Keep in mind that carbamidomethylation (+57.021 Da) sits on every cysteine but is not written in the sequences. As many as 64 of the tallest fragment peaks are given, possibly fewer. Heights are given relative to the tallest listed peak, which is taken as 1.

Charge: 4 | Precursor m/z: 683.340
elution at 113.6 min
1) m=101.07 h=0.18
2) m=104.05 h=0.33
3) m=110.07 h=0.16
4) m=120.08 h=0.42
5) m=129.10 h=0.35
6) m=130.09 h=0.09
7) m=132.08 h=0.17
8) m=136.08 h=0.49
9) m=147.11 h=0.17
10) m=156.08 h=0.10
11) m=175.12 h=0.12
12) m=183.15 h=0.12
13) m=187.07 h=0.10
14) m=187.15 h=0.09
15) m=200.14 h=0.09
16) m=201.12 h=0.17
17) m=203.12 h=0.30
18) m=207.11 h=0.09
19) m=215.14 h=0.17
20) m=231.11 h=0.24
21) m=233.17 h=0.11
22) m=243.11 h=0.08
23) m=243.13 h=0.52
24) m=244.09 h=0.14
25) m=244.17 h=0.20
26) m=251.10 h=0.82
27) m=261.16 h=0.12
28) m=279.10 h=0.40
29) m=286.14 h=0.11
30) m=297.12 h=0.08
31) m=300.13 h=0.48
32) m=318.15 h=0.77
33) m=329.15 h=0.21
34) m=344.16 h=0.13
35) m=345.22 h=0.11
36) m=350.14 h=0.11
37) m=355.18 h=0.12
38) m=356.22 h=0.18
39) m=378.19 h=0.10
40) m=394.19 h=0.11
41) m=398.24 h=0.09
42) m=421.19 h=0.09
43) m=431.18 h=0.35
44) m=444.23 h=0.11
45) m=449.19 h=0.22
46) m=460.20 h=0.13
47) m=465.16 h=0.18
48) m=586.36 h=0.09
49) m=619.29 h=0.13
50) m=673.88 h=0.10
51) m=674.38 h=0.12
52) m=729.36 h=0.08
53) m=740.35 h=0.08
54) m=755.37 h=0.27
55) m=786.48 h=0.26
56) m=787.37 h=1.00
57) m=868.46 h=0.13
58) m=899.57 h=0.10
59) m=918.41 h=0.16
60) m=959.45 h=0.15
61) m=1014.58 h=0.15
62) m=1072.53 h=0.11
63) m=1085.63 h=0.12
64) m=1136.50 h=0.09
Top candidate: KSPEGQQIVADVDQYLTEHSSAAEK (prob. 0.90)
PTMs: none | Molecular formula: C116H184N32O44 | Share of listed intensity explained: 18% | Bonds covered: 6 of 24 | Neutral mass: 2729.331 Da
Fragment matches: 136.08 -> imm. Y; 129.10 -> y1-H2O; 755.37 -> b7; 101.07 -> imm. Q; 147.11 -> y1; 110.07 -> imm. H; 959.45 -> y9; 868.46 -> b8; 1072.53 -> y10; 378.19 -> b7^2+; 130.09 -> y1-NH3; 421.19 -> y8-NH3^2+; 729.36 -> y7
Likely also present: DYADISIAVATPK (2+, m/z 682.36): 244.17 -> y2; 279.10 -> b2; 345.22 -> y3; 350.14 -> b3; 465.16 -> b4; 586.36 -> y6; 786.48 -> y8; 899.57 -> y9; 1014.58 -> y10; 1085.63 -> y11

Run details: The sample material stems from Candida albicans. Experimental condition: material: isolated mitochondria; extract: FASP trypsin digest. Enzyme: trypsin. The instrument in this experiment was LTQ Orbitrap Elite; ions were fragmented by HCD.